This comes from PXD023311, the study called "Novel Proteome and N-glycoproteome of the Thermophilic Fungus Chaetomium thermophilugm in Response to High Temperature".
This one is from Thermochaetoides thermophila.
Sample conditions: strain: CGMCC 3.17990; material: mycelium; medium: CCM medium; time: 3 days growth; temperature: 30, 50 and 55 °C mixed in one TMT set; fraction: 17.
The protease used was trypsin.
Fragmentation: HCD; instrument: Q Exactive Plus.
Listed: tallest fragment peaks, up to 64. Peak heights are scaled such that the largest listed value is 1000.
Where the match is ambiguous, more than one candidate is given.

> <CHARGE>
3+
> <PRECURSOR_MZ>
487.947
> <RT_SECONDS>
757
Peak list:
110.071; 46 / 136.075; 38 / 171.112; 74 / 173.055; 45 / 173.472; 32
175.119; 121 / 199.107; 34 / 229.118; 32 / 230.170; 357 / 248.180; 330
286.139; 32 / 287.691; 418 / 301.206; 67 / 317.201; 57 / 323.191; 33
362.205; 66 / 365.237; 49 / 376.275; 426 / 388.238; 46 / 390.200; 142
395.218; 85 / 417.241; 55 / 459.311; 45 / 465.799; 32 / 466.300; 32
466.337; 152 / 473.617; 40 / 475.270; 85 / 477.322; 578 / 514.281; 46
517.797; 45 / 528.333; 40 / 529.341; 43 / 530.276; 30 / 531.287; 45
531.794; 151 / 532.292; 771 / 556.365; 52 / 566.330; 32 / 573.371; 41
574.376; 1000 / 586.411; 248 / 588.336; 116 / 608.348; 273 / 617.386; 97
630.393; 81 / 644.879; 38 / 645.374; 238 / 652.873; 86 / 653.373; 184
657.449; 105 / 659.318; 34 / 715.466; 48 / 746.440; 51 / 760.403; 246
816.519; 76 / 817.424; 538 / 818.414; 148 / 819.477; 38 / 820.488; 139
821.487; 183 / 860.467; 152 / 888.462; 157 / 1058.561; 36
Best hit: (+229.16)-ASSGIN(+0.98)GAPTK(+229.16)
Estimated probability: 0.99
Calculated mass: 1460.8241 Da; Bond coverage: 10 of 10; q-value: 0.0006; Protein match: Fumarate reductase (CTHT_0047930, G0SAV6); Neutral mass: 1460.819 Da
Identified fragments:
mz,ion
574.376,y3
532.292,b4
477.322,y2
817.424,b7
376.275,y1
287.691,y3^2
230.170,whole tag
760.403,b6
645.374,b5
888.462,b8
860.467,a8
475.270,b3
171.112,internal-GI
301.206,b1
556.365,y3-18
514.281,b4-18
388.238,b2
173.055,internal-N(+0.98)G
459.311,y2-18
199.107,internal-PT
229.118,internal-IN(+0.98)
286.139,internal-GIN(+0.98)